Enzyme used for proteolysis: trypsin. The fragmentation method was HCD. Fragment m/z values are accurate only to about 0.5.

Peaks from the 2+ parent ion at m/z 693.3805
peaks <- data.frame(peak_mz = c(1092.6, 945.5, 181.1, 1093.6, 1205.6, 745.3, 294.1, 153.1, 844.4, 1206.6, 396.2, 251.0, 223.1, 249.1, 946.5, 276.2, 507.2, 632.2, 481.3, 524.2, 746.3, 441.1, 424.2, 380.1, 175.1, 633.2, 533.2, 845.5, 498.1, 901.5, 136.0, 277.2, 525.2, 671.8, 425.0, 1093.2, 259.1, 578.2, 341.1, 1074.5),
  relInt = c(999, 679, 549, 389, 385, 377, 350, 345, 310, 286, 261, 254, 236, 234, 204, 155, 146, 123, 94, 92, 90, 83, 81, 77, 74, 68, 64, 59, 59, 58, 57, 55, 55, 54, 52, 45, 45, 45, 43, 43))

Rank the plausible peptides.
(carb)-HLFTVLVQETR [85%] or none of these [15%]

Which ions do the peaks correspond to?
y1 175.1, y4 533.2, y5 632.2, y6 745.3, y7 844.4, y8 945.5, y9 1092.6, y10 1205.6, b1 181.1, b2 294.1, b3 441.1, y2-NH3 259.1, y9-H2O 1074.5, b3-NH3 424.2, b4-H2O 524.2, a1 153.1, y2 or b2-H2O 276.2, y6 iso1 746.3, y7 iso1 845.5, y8 iso1 946.5, y10 iso1 1206.6

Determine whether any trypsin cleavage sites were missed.
None present.

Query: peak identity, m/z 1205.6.
The peak at m/z 1205.6 is the ion y10, which here means the last 10 residues (LFTVLVQETR), charge 1+.

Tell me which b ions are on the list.
b1, b2 and b3.